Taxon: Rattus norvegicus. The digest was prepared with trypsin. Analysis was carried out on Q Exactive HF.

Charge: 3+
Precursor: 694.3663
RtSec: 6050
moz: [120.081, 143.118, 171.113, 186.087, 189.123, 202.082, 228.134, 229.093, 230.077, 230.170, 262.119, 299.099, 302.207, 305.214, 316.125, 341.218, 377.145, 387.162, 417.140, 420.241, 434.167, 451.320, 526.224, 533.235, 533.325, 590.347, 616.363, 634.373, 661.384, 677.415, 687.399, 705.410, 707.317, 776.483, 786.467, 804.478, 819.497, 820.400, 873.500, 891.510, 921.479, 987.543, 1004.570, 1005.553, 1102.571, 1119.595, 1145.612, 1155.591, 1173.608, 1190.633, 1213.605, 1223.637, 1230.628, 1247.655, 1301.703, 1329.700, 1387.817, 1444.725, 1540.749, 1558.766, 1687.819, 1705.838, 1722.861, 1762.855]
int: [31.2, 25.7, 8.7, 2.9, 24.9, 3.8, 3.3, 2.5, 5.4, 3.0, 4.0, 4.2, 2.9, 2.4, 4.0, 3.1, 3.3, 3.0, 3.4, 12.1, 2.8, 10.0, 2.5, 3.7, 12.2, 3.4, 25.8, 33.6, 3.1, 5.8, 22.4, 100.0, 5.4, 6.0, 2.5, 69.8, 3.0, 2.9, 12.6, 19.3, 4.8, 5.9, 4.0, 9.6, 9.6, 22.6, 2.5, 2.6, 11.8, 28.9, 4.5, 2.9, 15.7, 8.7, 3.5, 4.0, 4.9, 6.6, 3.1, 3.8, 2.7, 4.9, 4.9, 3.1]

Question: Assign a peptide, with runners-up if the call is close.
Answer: (+304.21)-DLTAVSNNAGVDNFGLGL (firm)

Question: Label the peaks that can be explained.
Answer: 120.081 = imm F | 171.113 = y2-H2O | 186.087 = int(NA) | 189.123 = y2 | 202.082 = int(SN) | 228.134 = int(AGV) | 229.093 = int(NN) | 230.077 = int(DN) | 262.119 = int(NF) | 302.207 = y3 | 305.214 = tag ion | 316.125 = int(SNN) | 341.218 = y4-H2O | 377.145 = int(DNF) | 387.162 = int(SNNA) | 420.241 = b1 | 434.167 = int(DNFG) | 533.325 = b2 | 616.363 = b3-H2O | 634.373 = b3 | 677.415 = a4 | 687.399 = b4-H2O | 705.410 = b4 | 776.483 = a5 | 786.467 = b5-H2O | 804.478 = b5 | 873.500 = b6-H2O | 891.510 = b6 | 987.543 = b7-H2O | 1005.553 = b7 | 1102.571 = b8-NH3 | 1119.595 = b8 | 1173.608 = b9-NH3 | 1190.633 = b9 | 1230.628 = b10-NH3 | 1247.655 = b10 | 1329.700 = b11-NH3 | 1444.725 = b12-NH3 | 1558.766 = b13-NH3 | 1705.838 = b14-NH3 | 1722.861 = b14 | 1762.855 = b15-NH3

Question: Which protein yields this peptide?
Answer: Succinyl-CoA:3-ketoacid coenzyme A transferase 1, mitochondrial (Oxct1, B2GV06), residues 84 to 101.

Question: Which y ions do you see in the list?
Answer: y2 and y3.

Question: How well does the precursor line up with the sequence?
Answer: The mass error is +0.4 ppm, as the calculated m/z is 694.3660.

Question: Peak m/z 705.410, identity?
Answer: The signal at m/z 705.410 corresponds to b4, namely the first 4 residues (DLTA), charge 1+.